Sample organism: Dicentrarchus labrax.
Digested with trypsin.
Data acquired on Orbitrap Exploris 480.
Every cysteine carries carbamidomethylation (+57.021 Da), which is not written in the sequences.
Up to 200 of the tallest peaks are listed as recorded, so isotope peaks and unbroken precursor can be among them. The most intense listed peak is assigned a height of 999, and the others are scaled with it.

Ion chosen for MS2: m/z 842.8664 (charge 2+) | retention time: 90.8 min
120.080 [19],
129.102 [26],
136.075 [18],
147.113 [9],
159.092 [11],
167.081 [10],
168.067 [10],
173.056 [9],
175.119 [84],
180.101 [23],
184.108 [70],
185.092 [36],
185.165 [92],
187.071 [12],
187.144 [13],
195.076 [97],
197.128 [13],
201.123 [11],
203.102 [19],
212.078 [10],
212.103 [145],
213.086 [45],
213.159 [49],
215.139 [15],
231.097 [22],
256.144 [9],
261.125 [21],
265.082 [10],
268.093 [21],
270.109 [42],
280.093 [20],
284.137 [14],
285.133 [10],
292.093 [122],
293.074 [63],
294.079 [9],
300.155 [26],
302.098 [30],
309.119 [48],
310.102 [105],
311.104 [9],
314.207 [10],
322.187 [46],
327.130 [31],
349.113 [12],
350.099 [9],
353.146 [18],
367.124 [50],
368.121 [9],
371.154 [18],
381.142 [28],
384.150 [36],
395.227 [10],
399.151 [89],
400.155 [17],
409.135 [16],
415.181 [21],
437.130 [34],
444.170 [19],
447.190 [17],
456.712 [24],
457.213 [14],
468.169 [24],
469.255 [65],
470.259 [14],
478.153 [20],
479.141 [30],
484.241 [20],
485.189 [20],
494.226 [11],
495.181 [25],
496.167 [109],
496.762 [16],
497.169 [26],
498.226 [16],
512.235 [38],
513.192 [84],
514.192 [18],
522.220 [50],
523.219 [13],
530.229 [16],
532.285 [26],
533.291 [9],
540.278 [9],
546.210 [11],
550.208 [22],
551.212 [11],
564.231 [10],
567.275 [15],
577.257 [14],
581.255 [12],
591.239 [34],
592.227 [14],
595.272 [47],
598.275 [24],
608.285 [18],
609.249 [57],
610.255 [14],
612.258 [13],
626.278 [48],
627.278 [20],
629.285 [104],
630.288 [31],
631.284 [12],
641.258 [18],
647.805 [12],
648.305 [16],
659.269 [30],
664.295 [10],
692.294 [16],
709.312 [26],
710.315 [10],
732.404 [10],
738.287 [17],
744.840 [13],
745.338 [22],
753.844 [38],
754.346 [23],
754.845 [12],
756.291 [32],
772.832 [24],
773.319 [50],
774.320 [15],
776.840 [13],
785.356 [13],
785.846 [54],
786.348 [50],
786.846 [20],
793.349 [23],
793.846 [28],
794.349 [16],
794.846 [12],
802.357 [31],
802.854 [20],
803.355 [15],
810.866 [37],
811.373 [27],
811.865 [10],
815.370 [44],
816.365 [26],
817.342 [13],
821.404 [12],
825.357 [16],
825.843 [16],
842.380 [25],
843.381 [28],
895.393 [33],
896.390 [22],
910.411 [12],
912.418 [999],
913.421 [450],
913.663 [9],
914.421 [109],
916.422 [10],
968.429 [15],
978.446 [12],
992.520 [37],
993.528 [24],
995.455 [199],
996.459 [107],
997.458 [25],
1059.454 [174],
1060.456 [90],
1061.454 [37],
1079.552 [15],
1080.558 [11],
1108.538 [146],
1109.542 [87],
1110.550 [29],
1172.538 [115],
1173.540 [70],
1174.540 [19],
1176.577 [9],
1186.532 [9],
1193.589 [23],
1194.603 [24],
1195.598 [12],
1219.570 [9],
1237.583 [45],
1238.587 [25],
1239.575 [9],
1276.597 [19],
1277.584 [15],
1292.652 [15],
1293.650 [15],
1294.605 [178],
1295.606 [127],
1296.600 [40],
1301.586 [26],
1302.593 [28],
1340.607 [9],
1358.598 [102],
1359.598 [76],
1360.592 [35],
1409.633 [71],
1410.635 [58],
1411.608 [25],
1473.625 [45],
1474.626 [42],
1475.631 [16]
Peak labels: y1 at 175.119 | y2 at 322.187 | y3 at 469.255 | y4 at 629.285 | y5 at 815.370 | y6 at 912.418 | y6++ at 456.712 | y7 at 1059.454 | y7++ at 530.229 | y8 at 1172.538 | y9 at 1301.586 | y10 at 1358.598 | y11 at 1473.625 | y12++ at 785.846 | b2 at 212.103 | b3 at 327.130 | b4 at 384.150 | b5 at 513.192 | b6 at 626.278 | b7 at 773.319 | y4-NH3 at 612.258 | y6-NH3 at 895.393 | y7-CH4SO at 995.455 | y8-CH4SO at 1108.538 | y9-CH4SO at 1237.583 | y10-CH4SO at 1294.605 | y11-CH4SO at 1409.633 | y12-CH4SO++ at 753.844 | y12-H2O++ at 776.840 | b2-NH3 at 195.076 | b3-H2O at 309.119 | b3-NH3 at 310.102 | b4-NH3 at 367.124 | b5-H2O at 495.181 | b5-NH3 at 496.167 | b6-NH3 at 609.249 | b7-CH4SO at 709.312 | b7-NH3 at 756.291 | a2 at 184.108 | parent-CH4SO++ at 810.866 | internal-DG at 173.056 | internal-PD-CO at 185.092 | internal-GE at 187.071 | internal-PD at 213.086 | internal-PW-CO at 256.144 | internal-LM(ox) at 261.125 | internal-PDG at 270.109 | internal-PW at 284.137 | internal-GEL at 300.155 | internal-DGE at 302.098 | internal-PDGE at 399.151 | internal-DGEL at 415.181 | internal-PWC at 444.170 | internal-GELM(ox) at 447.190 | internal-PDGEL at 512.235 | internal-PWCF at 591.239 | internal-WCFF at 641.258 | internal-PDGELM(ox) at 659.269 | imm. F at 120.080 | imm. W at 159.092 | b3-NH3 M+1 at 311.104 | internal-PDGE M+1 at 400.155 | y6++ M+1 at 457.213 | y3 M+1 at 470.259 | b5-NH3 M+1 at 497.169 | b5 M+1 at 514.192 | b6-NH3 M+1 at 610.255 | b6 M+1 at 627.278 | y4 M+1 at 630.288 | b7-CH4SO M+1 at 710.315 | y12-CH4SO++ M+1 at 754.346 | y12-CH4SO++ M+2 at 754.845 | b7 M+1 at 774.320 | y12++ M+1 at 786.348 | y12++ M+2 at 786.846 | parent-CH4SO++ M+1 at 811.373 | y6-NH3 M+1 at 896.390 | y6 M+1 at 913.421 | y6 M+2 at 914.421 | y7-CH4SO M+1 at 996.459 | y7-CH4SO M+2 at 997.458 | y7 M+1 at 1060.456 | y7 M+2 at 1061.454 | y8-CH4SO M+1 at 1109.542 | y8-CH4SO M+2 at 1110.550 | y8 M+1 at 1173.540 | y8 M+2 at 1174.540 | y9-CH4SO M+1 at 1238.587 | y10-CH4SO M+1 at 1295.606 | y10-CH4SO M+2 at 1296.600 | y9 M+1 at 1302.593 | y10 M+1 at 1359.598 | y10 M+2 at 1360.592 | y11-CH4SO M+1 at 1410.635 | y11 M+1 at 1474.626 | y11 M+2 at 1475.631
Best candidate: NPDGELM(ox)PWCFFR
How sure: 99%
PTMs: oxidation on M7 | Calculated monoisotopic mass: 1683.7174 Da | Precursor error: +0.5 ppm | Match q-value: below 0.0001 | Stretches of unproven order: none